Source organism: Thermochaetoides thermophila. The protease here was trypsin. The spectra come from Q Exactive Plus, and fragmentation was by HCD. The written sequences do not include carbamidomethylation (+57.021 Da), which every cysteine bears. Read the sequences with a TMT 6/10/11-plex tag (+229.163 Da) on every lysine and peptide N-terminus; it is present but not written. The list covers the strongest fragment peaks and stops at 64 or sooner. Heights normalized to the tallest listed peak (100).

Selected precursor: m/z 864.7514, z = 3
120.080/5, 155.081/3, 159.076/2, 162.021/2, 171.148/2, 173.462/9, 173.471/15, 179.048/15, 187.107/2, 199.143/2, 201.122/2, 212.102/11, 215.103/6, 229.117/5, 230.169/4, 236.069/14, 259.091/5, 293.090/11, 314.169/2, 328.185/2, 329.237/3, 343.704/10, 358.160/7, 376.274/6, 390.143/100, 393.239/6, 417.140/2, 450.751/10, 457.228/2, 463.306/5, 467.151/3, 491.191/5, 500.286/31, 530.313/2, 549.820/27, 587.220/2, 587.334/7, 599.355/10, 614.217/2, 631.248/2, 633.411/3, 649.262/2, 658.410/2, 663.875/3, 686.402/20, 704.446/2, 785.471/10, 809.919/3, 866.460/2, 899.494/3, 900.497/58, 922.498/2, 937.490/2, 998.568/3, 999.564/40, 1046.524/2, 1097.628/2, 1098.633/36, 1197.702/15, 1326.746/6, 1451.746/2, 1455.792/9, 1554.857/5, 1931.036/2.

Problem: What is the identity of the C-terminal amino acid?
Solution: Residue: cysteine (C).

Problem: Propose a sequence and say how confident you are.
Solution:
  VGGSGVVDVVVEEVFNGDGGTPGGC (high, 99%)

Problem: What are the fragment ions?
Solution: imm. F = 120.08, int(PG) = 155.08, int(GT) = 159.08, int(VV-28) = 171.15, y1 = 179.05, int(VD-28) = 187.11, int(VV) = 199.14, int(VE-28) = 201.12, int(PGG) = 212.10, int(VD) = 215.10, int(VE) = 229.12, intact tag = 230.17, y2 = 236.07, int(EE) = 259.09, y3 = 293.09, int(VVD) = 314.17, int(VVE) = 328.19, b1 = 329.24, int(VEE) = 358.16, y4 = 390.14, int(VVEE) = 457.23, y5 = 491.19, b4 = 530.31, y7-18 = 587.22, b5 = 587.33, a6 = 658.41, b6 = 686.40, b7 = 785.47, b8 = 900.50, b9 = 999.56, b10 = 1098.63, b11 = 1197.70, b12 = 1326.75, b13 = 1455.79, b14 = 1554.86

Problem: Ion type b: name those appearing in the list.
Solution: b1, b4, b5, b6, b7, b8, b9, b10, b11, b12, b13 and b14.